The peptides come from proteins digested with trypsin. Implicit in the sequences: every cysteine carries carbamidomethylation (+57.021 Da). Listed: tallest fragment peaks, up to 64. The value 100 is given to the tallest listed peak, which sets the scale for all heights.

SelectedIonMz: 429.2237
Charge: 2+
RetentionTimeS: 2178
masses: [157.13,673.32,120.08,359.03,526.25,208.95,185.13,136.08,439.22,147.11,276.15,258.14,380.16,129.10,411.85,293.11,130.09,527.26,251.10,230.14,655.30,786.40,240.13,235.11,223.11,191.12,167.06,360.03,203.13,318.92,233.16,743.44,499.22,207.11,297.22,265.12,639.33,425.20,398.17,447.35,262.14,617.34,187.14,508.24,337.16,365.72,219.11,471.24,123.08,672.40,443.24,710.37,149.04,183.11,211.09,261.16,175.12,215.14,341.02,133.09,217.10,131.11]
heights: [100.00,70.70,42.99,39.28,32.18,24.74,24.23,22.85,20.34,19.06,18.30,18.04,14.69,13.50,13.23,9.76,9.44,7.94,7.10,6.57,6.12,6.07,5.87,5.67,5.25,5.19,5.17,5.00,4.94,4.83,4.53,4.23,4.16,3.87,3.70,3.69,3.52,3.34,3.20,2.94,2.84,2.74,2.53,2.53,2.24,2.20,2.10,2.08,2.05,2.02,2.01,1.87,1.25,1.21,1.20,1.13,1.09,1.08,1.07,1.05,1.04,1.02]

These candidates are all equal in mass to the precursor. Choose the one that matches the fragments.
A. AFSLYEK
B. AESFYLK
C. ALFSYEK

C = ALFSYEK.

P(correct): 99%
Peaks accounted for: 120.08 = immonium F, 129.10 = y1-H2O, 130.09 = y1-NH3, 136.08 = immonium Y, 147.11 = y1, 157.13 = a2, 185.13 = b2, 207.11 = int FS-CO, 217.10 = int FS-H2O, 223.11 = int SY-CO, 233.16 = int LF-CO, 235.11 = int FS, 251.10 = int SY, 258.14 = y2-H2O, 261.16 = int LF, 265.12 = int YE-CO, 276.15 = y2, 293.11 = int YE, 337.16 = y5 2+, 380.16 = int FSY-H2O, 398.17 = int FSY, 439.22 = y3, 508.24 = y4-H2O, 526.25 = y4, 655.30 = y5-H2O, 673.32 = y5, 786.40 = y6